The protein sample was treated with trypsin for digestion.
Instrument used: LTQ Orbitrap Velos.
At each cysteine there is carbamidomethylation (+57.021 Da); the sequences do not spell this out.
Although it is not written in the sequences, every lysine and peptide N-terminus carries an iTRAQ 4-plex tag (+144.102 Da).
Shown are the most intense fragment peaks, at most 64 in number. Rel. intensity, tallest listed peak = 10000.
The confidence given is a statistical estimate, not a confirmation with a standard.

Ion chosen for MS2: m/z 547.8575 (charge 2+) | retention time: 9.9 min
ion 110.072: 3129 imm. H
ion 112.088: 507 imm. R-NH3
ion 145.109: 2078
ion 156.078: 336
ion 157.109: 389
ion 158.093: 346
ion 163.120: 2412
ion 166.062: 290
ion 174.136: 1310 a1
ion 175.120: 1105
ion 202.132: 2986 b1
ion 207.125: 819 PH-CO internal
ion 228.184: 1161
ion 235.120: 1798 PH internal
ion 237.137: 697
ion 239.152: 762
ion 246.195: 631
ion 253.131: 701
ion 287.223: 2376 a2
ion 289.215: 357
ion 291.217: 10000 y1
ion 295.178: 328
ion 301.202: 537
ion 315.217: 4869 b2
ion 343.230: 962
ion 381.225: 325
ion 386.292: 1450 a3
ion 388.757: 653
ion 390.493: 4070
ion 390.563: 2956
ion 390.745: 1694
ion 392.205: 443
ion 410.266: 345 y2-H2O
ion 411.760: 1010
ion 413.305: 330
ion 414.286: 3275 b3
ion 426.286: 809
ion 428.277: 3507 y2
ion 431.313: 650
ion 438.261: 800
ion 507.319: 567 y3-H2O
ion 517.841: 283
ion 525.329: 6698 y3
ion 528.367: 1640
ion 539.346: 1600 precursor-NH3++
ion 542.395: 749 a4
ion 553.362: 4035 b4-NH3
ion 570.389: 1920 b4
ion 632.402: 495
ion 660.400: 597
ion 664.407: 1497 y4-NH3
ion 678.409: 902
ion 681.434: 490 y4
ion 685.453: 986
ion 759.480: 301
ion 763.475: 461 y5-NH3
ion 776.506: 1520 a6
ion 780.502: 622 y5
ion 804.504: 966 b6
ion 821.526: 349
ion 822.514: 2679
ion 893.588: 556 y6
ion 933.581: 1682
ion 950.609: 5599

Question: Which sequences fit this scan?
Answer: GLVRPHK
ID confidence: firm
Could also be: nothing close

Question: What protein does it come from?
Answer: Probable ATP-dependent RNA helicase DDX56 (DDX56, Q9NY93), residues 503 to 509.

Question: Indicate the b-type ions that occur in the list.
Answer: b1, b2, b3, b4 and b6.